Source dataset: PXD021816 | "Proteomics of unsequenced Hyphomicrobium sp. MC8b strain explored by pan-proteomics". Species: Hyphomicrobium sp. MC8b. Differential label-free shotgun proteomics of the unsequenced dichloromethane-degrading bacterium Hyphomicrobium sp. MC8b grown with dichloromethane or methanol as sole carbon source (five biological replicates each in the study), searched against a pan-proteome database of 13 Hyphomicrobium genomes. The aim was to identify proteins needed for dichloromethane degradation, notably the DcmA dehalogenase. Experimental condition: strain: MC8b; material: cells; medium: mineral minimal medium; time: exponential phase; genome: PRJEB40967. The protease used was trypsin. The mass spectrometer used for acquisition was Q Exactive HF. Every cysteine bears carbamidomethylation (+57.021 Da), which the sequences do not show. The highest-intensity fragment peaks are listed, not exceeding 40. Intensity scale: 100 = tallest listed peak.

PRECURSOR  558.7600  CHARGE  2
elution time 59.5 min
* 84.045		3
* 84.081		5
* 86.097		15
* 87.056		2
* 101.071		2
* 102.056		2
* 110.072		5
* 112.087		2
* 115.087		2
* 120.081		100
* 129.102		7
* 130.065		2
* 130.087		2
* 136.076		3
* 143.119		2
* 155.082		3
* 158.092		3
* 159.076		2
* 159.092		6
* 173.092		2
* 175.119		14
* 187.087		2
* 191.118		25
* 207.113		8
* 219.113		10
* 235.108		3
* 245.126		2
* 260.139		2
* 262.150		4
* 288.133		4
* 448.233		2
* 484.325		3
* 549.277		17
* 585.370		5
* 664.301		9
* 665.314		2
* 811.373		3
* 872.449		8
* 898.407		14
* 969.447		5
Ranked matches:
#1 FASFDTWSR 0.99
Chemical formula: C52H69N13O15 | Calculated monoisotopic mass: 1115.5036 Da | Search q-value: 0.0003 | Observed mass: 1115.505 Da
Interpreted peaks:
* 84.045		3 = none
* 84.081		5 = none
* 86.097		15 = none
* 87.056		2 = none
* 101.071		2 = none
* 102.056		2 = none
* 110.072		5 = none
* 112.087		2 = Imm-R-17
* 115.087		2 = none
* 120.081		100 = Imm-F
* 129.102		7 = none
* 130.065		2 = none
* 130.087		2 = none
* 136.076		3 = none
* 143.119		2 = none
* 155.082		3 = none
* 158.092		3 = y1-17
* 159.076		2 = int(AS)
* 159.092		6 = Imm-W
* 173.092		2 = none
* 175.119		14 = y1
* 187.087		2 = none
* 191.118		25 = a2
* 207.113		8 = int(SF-28)
* 219.113		10 = b2
* 235.108		3 = int(SF)
* 245.126		2 = y2-17
* 260.139		2 = none
* 262.150		4 = y2
* 288.133		4 = b3-18
* 448.233		2 = y3
* 484.325		3 = none
* 549.277		17 = y4
* 585.370		5 = none
* 664.301		9 = y5
* 665.314		2 = none
* 811.373		3 = y6
* 872.449		8 = none
* 898.407		14 = y7
* 969.447		5 = y8